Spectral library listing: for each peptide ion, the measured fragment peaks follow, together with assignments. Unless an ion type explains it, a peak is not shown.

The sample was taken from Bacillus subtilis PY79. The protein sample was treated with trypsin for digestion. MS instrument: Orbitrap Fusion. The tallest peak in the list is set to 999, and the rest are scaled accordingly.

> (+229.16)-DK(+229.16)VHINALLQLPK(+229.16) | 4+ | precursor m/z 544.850
101.071/16 (Q immonium)
110.072/52 (H immonium)
230.171/112 (tag ion)
242.151/16 (int. LQ)
345.198/10 (b1)
376.277/155 (y1)
473.330/621 (y2)
586.415/42 (y3)
697.448/19 (y4-NH3)
714.474/21 (y4)
773.532/24 (a3)
801.527/73 (b3)
827.560/10 (y5)
910.587/99 (a4)
938.586/400 (b4)
1023.675/46 (a5)
1051.674/150 (b5)
1137.719/76 (a6)
1165.714/856 (b6)
1208.757/169 (a7)
1236.759/999 (b7)
1321.841/153 (a8)
1332.812/22 (b8-NH3)
1349.836/378 (b8)
1434.925/21 (a9)
1462.921/102 (b9)
1590.980/50 (b10)
Confidence: 0.99